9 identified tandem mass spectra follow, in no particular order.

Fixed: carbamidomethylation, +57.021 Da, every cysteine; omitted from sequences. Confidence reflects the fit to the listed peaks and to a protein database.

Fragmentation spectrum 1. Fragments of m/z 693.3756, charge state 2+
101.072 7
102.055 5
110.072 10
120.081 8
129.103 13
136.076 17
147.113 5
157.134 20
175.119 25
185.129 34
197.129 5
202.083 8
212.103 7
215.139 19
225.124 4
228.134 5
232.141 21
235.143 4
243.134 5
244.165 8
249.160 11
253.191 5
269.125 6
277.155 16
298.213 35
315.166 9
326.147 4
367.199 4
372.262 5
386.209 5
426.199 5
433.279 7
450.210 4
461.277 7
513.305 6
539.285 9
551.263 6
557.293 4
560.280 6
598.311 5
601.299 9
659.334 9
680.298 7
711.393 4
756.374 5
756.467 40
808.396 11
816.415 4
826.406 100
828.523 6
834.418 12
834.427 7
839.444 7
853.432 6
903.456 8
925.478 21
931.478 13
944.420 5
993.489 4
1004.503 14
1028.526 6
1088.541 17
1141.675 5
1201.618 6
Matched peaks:
ion	m/z
y7	826.41
b3	298.21
b2	185.13
y8	925.48
a2	157.13
immonium Y	136.08
y9	1088.54
int LY	277.16
y1-H2O	129.10
y7-H2O	808.40
int LY-CO	249.16
immonium H	110.07
y5	601.30
immonium Q	101.07
b4	461.28
int PQSHTE	680.30
a4	433.28
y10	1201.62
immonium E	102.06
y1	147.11
int VP	197.13
int SHT	326.15
int PQSH	450.21
Potential peptides: {"ALLYVPQSHTEK": "99%"}

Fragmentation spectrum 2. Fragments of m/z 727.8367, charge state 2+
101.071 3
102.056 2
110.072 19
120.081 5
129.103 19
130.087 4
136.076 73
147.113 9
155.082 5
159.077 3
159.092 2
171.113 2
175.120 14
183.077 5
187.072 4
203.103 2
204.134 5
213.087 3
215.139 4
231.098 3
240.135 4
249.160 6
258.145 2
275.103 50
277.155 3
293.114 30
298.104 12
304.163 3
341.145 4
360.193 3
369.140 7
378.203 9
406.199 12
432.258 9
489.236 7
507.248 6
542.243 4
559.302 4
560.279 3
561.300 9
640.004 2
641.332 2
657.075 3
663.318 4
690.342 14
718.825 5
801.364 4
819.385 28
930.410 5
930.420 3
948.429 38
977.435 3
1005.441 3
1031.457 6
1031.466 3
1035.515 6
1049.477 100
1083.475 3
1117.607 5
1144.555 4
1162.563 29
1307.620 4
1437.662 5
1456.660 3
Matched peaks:
ion	m/z
y8	1049.48
immonium Y	136.08
b2-H2O	275.10
y7	948.43
b2	293.11
y9	1162.56
y6	819.39
y5	690.34
y1	175.12
b3	406.20
y4	561.30
a3	378.20
y3	432.26
b4-H2O	489.24
int YL-CO	249.16
b4	507.25
p-H2O++	718.83
y10++	663.32
int EK-H2O	240.14
y10-H2O	1307.62
int LT	215.14
y9-H2O	1144.56
int YL	277.16
y7-H2O	930.42
y8-H2O	1031.47
int TE	231.10
y2	304.16
int TE-H2O	213.09
a1	102.06
int TE-CO	203.10
int EK	258.15
Potential peptides: {"(ac)-SYLTEEEEKER": "99%"}

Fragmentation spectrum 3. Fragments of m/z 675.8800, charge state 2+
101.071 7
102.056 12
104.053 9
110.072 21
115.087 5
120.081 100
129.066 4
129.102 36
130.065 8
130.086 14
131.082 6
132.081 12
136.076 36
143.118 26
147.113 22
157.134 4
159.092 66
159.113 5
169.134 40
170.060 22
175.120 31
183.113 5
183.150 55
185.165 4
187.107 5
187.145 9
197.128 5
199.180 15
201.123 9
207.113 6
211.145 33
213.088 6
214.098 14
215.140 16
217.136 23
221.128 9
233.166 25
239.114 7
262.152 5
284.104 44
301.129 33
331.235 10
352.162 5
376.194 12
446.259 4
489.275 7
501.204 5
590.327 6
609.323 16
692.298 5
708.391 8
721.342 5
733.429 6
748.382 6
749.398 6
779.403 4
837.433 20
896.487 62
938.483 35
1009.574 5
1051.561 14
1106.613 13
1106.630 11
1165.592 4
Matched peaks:
ion	m/z
y7	896.49
y1-H2O	129.10
immonium Y	136.08
a2	217.14
y1	147.11
y1-NH3	130.09
y9	1106.63
immonium M	104.05
y6	733.43
y8	1009.57
Potential peptides: {"LMPLYTLCVLK": "99%"}

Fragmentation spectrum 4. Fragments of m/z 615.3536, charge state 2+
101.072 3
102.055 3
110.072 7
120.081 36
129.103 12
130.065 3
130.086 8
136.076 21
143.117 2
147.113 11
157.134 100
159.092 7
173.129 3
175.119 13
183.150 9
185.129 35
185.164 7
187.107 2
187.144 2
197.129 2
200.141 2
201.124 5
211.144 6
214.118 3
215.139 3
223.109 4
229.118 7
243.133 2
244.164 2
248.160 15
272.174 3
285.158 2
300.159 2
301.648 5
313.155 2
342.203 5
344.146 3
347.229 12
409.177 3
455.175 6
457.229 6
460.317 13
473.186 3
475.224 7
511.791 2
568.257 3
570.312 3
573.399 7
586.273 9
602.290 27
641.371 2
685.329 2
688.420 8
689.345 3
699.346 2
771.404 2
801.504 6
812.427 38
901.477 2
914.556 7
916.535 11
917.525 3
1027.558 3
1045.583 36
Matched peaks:
ion	m/z
a2	157.13
y9	1045.58
b2	185.13
y2	248.16
y4	460.32
y3	347.23
y1-H2O	129.10
y1	147.11
y8	916.54
y1-NH3	130.09
y6	688.42
y5	573.40
int DL	229.12
int DLDI	457.23
y7	801.50
int LDI	342.20
int VT	201.12
int IE-CO	215.14
int EDLD	473.19
immonium E	102.06
int VT-CO	173.13
int DLD	344.15
y9-H2O	1027.56
int IE	243.13
Potential peptides: {"AIEDLDILVTK": "99%"}

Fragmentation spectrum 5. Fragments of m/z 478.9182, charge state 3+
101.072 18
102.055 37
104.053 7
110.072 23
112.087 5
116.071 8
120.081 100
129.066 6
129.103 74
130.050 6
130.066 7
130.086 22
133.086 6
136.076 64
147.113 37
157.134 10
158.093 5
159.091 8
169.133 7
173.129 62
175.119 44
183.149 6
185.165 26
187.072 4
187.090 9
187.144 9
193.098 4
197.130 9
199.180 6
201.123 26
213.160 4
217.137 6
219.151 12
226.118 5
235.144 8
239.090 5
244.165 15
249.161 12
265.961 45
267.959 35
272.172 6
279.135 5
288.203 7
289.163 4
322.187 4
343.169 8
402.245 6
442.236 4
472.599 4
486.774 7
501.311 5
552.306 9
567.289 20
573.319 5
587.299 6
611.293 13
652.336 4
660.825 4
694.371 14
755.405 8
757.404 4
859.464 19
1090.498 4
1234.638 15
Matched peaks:
ion	m/z
a2	173.13
y1	175.12
b2	201.12
y7	859.46
y10	1234.64
y9++	552.31
immonium M	104.05
y8++	486.77
y3	402.25
immonium R-NH3	112.09
y4	501.31
y1-NH3	158.09
y2	289.16
Potential peptides: {"SLMMLDDKVINR": "99%"}

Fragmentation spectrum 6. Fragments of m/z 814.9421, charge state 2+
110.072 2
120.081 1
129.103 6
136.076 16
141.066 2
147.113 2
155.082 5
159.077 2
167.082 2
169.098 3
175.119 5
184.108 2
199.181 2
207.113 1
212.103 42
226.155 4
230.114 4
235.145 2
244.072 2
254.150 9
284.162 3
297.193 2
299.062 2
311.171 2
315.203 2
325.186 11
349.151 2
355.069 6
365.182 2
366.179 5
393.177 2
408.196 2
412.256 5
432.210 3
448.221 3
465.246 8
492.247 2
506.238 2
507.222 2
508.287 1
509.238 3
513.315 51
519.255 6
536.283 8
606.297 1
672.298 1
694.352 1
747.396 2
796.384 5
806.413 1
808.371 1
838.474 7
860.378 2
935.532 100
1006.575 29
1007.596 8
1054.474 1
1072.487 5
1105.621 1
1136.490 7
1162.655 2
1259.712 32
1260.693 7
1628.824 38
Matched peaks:
ion	m/z
y9	935.53
y5	513.32
int PN	212.10
y13	1259.71
y10	1006.58
int PGVA	325.19
int PGV	254.15
int PNPGVA	536.28
int PNPGV	465.25
y8	838.47
y1	175.12
int PG	155.08
int PNPG	366.18
int AP	169.10
b2-H2O	141.07
int PN-CO	184.11
y12	1162.66
b2	159.08
b6-NH3	507.22
b6-H2O	506.24
b7-NH3	606.30
y11	1105.62
b8	694.35
Potential peptides: {"SAPNPGVAPPLDPAAVR": "99%"}

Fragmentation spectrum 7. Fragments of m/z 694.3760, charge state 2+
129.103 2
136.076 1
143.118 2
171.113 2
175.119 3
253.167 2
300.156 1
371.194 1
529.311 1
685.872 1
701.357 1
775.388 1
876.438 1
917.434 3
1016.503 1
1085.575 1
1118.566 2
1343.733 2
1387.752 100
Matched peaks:
ion	m/z
p	1387.75
y1	175.12
y9	1118.57
b2-NH3	253.17
y7	876.44
p-NH3++	685.87
b9	1085.58
y6	775.39
Potential peptides: {"IRELTACLQQR": "90%"}

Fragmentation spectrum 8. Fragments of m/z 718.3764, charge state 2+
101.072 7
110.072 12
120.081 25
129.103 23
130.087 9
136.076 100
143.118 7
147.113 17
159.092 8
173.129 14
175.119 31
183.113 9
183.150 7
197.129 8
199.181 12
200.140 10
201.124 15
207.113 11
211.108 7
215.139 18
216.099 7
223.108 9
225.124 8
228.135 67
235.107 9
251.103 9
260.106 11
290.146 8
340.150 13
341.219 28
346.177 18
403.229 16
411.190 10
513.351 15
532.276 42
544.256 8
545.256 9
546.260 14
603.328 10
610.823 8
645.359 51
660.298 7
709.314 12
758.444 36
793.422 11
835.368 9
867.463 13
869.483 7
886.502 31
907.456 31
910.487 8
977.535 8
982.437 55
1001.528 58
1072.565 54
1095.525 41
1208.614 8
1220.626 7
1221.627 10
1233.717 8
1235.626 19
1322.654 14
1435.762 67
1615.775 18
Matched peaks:
ion	m/z
immonium Y	136.08
y8	1001.53
y9	1072.57
y5	645.36
y4	532.28
y6	758.44
y7	886.50
y1	175.12
y10	1235.63
b3-H2O	346.18
y3	403.23
b2	201.12
y11	1322.65
a2	173.13
int YA-CO	207.11
b2-H2O	183.11
int SY-CO	223.11
int SY	251.10
int YA	235.11
y2	290.15
y7-NH3	869.48
immonium Q	101.07
b6-H2O	660.30
Potential peptides: {"LSYADQLIELDR": "99%"}

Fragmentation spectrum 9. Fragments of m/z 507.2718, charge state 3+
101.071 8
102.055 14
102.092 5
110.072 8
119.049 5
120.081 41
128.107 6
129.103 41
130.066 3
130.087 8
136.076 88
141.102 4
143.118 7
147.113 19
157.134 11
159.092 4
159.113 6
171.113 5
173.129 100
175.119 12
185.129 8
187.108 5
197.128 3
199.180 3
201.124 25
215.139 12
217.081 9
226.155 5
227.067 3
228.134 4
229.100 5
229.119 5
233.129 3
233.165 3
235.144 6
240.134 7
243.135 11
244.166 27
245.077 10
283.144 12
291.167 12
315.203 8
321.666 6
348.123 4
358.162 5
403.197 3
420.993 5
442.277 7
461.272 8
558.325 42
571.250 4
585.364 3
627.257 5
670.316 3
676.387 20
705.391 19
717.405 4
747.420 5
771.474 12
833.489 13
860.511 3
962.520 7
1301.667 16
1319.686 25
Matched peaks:
ion	m/z
a2	173.13
y6	558.33
y1-H2O	129.10
immonium F	120.08
y12	1319.69
b2	201.12
y1	147.11
y7	705.39
y12-H2O	1301.67
immonium E	102.06
y8	833.49
y3	291.17
int LE-CO	215.14
int LE	243.14
int ED	245.08
int ED-CO	217.08
y5	461.27
y1-NH3	130.09
int GI-CO	143.12
int EDL	358.16
int GI	171.11
int VE	229.12
int GIG	228.13
int ED-H2O	227.07
Potential peptides: {"TVEDLEKFPGIGSK": "99%"}

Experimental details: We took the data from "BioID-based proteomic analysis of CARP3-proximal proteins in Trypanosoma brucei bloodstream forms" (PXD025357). Sampled organism(s): Trypanosoma brucei. BioID streptavidin enrichment; short SDS-PAGE single band, reduction, alkylation, in-gel trypsin digest; nanoLC C18 108 min gradient on Q Exactive, positive mode, top-12 data-dependent HCD. Proteins were cut into peptides with trypsin. Note that the instrument was Q Exactive. The peak lists were processed by MaxQuant, which moves fragments of known charge to their 1+ m/z.